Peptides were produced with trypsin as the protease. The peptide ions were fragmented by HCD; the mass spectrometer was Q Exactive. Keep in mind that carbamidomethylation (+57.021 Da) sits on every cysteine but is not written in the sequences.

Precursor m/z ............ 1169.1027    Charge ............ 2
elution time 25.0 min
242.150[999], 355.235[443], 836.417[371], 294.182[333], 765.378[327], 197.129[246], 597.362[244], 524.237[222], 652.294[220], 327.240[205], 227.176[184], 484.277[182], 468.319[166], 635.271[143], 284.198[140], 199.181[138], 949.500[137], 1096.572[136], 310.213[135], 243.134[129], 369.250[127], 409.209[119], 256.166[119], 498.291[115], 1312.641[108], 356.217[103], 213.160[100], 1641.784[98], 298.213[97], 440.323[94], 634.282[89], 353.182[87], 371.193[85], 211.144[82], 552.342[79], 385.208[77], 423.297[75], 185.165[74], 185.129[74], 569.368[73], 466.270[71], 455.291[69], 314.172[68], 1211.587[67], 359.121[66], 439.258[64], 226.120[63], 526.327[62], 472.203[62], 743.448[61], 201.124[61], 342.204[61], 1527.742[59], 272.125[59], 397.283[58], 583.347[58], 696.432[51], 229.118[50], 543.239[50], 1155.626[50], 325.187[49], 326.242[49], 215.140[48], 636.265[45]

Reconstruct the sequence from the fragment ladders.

The precursor is at m/z 1169.1027, its charge is 2+, and its neutral mass is 2336.191 Da.

y ladder, starting at 19.018 for water plus a proton, read from the C-terminus:
y2 294.182: +275.164 = possibly F + K (order not shown)
y3 409.209: +115.027 = D
y4 524.237: +115.028 = D
y5 652.294: +128.057 = Q
y6 765.378: +113.084 = L/I
y7 836.417: +71.039 = A
y8 949.500: +113.083 = L/I
y9 1096.572: +147.072 = F
y10 1211.587: +115.015 = D
y11 1312.641: +101.054 = T
y13 1527.742: +215.101 = possibly N + T, or Q + S (order not shown)
y14 1641.784: +114.042 = N
Delta (MH+ - last y): 695.41 = an unresolved gap

Reading the b ions from the N-terminus, with a proton (1.007) as the start:
b? 242.150: +241.143 = possibly L/I + Q (order not shown)
b? 355.235: +113.085 = L/I
b? 468.319: +113.084 = L/I
b? 597.362: +129.043 = E
b? 696.432: +99.070 = V

These steps get as far as <241.143>LLEVN<215.101>TDFLALQDD<275.164>, leaving the gaps open. L is written for L/I.

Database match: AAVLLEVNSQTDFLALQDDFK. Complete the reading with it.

241.143: AAV, 241.143 by calculation
215.101: SQ, 215.091 by calculation
275.164: FK, 275.163 by calculation
Calculated mass 2336.190 Da; observed 2336.191 Da.

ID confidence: 99%
Marked peaks: 294.182: y2 +FK | 409.209: y3 +D | 524.237: y4 +D | 652.294: y5 +Q | 765.378: y6 +L | 836.417: y7 +A | 949.500: y8 +L | 1096.572: y9 +F | 1211.587: y10 +D | 1312.641: y11 +T | 1527.742: y13 +SQ | 1641.784: y14 +N | 242.150: b3 +AAV | 355.235: b4 +L | 468.319: b5 +L | 597.362: b6 +E | 696.432: b7 +V | 634.282: y5-H2O | 635.271: y5-NH3 | 327.240: a4 | 440.323: a5 | 569.368: a6 | 185.129: internal-LA | 185.165: internal-VL-CO | 199.181: internal-LL-CO | 201.124: internal-EV-CO | 213.160: internal-VL | 215.140: internal-LE-CO | 227.176: internal-LL | 229.118: internal-EV | 243.134: internal-LE | 284.198: internal-AVL | 298.213: internal-LAL | 326.242: internal-VLL | 342.204: internal-LEV | 356.217: internal-LLE | 359.121: internal-QDD | 397.283: internal-AVLL | 455.291: internal-VLLE | 472.203: internal-LQDD